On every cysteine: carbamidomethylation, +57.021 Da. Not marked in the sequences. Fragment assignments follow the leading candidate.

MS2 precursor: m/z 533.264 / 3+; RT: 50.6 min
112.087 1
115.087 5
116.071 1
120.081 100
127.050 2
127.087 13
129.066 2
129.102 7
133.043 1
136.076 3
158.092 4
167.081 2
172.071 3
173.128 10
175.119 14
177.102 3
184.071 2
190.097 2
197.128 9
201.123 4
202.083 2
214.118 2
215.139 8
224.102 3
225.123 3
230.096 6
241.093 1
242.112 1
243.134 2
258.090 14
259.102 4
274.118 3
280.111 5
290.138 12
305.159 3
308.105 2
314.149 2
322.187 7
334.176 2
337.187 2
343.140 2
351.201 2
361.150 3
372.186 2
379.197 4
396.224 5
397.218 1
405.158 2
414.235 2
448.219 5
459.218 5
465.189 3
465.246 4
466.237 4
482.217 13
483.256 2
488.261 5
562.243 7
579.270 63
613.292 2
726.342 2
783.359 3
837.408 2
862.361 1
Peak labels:
- y1 +R, 175.119
- y2 +F, 322.187
- y3 +C, 482.217
- y4 +P, 579.270
- y4 2+, 290.138
- y5 +F, 726.342
- y6 +G, 783.359
- b2 +EI, 243.134
- b3 +K(+43.01), 414.235
- y1-NH3, 158.092
- y2-NH3, 305.159
- y3-NH3, 465.189
- y4-NH3, 562.243
- b2-H2O, 225.123
- b3-H2O, 396.224
- b4-H2O, 483.256
- a2, 215.139
- int(NG), 172.071
- int(SI-CO), 173.128
- int(SN-H2O), 184.071
- int(SI), 201.123
- int(SN), 202.083
- int(PC-CO), 230.096
- int(SNG-H2O), 241.093
- int(PC), 258.090
- int(SNG), 259.102
- int(CF-CO), 280.111
- int(CF), 308.105
- int(ISNG), 372.186
- int(FPC), 405.158
- imm(R-NH3), 112.087
- imm(F), 120.081
- imm(C(cam)), 133.043
Best match: EIK(+43.01)SISNGFPCFR (highly likely)
Molecular formula: C70H108N20O21S; Calculated monoisotopic mass: 1596.7719 Da; Explained intensity: 75%; Cleavages seen: 8 of 12; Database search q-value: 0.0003; Precursor neutral mass: 1596.770 Da; Order not shown by the fragments: E1-I2, S4-N7

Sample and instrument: Digest: trypsin. Which fragmentation method? HCD.